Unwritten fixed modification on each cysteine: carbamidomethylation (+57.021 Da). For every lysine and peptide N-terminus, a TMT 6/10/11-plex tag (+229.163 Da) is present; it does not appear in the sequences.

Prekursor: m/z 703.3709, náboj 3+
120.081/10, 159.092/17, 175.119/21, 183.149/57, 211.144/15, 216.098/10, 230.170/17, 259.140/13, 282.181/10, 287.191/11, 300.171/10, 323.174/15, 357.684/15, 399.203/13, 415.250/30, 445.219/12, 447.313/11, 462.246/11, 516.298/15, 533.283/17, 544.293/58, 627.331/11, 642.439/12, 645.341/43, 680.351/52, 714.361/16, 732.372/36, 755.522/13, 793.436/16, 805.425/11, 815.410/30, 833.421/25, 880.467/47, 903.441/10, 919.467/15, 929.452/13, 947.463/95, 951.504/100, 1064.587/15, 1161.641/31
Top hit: GQETSTNPIASIFAWTR, confident, 99%
PTMs: only the fixed ones
Formula: C91[13C]4H147N24[15N]O29
Monoisotopic mass: 2107.0901 Da
Share of listed intensity explained: 90%
Cleavages seen: 15 of 16
Order not shown by the fragments: W15-T16
Assigned peaks:
| m/z | ion |
|---|---|
| 120.081 | immonium F |
| 159.092 | immonium W |
| 175.119 | y(1) |
| 183.149 | int(PI-CO) |
| 211.144 | int(PI) |
| 216.098 | int(TN) |
| 230.170 | cleaved tag |
| 259.140 | y(2)-NH3 |
| 282.181 | int(PIA) |
| 287.191 | b(1) |
| 415.250 | b(2) |
| 445.219 | y(3)-NH3 |
| 462.246 | y(3) |
| 516.298 | a(3) |
| 533.283 | y(4) |
| 544.293 | b(3) |
| 627.331 | b(4)-H2O |
| 645.341 | b(4) |
| 680.351 | y(5) |
| 714.361 | b(5)-H2O |
| 732.372 | b(5) |
| 793.436 | y(6) |
| 805.425 | a(6) |
| 815.410 | b(6)-H2O |
| 833.421 | b(6) |
| 880.467 | y(7) |
| 919.467 | a(7) |
| 929.452 | b(7)-H2O |
| 947.463 | b(7) |
| 951.504 | y(8) |
| 1064.587 | y(9) |
| 1161.641 | y(10) |

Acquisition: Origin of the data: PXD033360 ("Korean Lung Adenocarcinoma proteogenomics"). The sample under study is from Homo sapiens. Proteins were proteolysed with trypsin. The instrument in this experiment was Q Exactive; ions were fragmented by HCD.